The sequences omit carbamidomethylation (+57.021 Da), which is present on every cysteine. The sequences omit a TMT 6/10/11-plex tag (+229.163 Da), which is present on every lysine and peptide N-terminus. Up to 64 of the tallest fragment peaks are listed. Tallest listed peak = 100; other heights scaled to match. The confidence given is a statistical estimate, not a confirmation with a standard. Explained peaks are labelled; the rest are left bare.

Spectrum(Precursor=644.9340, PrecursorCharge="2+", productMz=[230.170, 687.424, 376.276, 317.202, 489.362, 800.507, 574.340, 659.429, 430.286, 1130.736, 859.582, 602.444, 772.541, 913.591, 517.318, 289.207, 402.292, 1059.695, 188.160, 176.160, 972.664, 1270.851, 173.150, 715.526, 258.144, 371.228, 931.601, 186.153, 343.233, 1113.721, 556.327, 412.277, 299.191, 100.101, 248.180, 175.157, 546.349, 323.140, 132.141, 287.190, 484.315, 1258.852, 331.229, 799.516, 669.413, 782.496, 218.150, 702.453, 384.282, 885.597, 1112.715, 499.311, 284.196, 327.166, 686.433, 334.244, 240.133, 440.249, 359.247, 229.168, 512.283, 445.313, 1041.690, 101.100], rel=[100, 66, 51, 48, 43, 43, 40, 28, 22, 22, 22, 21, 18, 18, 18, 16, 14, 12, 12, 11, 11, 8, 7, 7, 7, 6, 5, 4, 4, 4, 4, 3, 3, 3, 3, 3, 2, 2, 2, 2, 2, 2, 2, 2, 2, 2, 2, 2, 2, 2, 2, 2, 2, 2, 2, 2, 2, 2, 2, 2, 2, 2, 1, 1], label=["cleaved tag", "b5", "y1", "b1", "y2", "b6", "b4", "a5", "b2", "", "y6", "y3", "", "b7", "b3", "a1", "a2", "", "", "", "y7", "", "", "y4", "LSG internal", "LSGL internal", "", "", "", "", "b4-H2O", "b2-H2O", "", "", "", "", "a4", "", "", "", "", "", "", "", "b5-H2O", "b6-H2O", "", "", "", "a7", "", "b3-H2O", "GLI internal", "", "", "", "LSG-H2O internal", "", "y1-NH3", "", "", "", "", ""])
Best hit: SLSGLILK - 0.99
Formula: C54[13C]8H111N11[15N]2O15; Calculated monoisotopic mass: 1287.8532 Da; Precursor mass error: +0.2 ppm; Intensity explained: 80%; Observed mass: 1287.853 Da; Residues whose order the peaks leave open: none

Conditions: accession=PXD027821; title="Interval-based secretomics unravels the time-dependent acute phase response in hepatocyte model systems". The sample comes from Homo sapiens. The sample: material: secretome (cell culture supernatant). Peptides were produced with trypsin as the protease. The instrument used was Q Exactive.